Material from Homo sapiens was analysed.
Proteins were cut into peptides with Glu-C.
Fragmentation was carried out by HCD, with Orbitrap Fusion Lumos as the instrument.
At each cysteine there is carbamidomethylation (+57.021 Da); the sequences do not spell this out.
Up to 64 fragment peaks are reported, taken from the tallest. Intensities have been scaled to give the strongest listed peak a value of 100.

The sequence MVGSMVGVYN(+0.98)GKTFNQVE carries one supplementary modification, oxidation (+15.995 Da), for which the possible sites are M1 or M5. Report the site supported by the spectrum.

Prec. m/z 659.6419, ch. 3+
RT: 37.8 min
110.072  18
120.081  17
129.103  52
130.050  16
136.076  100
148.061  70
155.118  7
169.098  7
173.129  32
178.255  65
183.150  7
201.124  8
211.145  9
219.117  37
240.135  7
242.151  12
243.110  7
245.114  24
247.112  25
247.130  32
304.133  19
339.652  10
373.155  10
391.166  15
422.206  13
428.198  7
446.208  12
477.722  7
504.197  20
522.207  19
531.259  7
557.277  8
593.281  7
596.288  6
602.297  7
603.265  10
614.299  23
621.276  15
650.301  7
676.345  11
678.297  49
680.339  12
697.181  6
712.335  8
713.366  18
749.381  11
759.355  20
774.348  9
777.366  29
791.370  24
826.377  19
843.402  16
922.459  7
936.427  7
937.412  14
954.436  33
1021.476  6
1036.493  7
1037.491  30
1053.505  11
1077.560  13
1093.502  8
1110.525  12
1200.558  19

M1 accounts for b2 at 247.112, b3 at 304.133 and b4 at 391.166, which M5 cannot do. The site is M1: M(+15.99)VGSMVGVYN(+0.98)GKTFNQVE.

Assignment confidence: very likely
Interpreted peaks: 148.06 y1 | 247.13 y2 | 922.46 y8 | 1037.49 y9 | 1200.56 y10 | 247.11 b2 | 304.13 b3 | 391.17 b4 | 522.21 b5 | 621.28 b6 | 678.30 b7 | 777.37 b8 | 130.05 y1-H2O | 240.14 b3-CH4SO | 373.16 b4-H2O | 504.20 b5-H2O | 557.28 b6-CH4SO | 603.27 b6-H2O | 614.30 b7-CH4SO | 713.37 b8-CH4SO | 759.36 b8-H2O | 219.12 a2 | 593.28 a6 | 650.30 a7 | 243.11 internal NQ | 120.08 imm F | 136.08 imm Y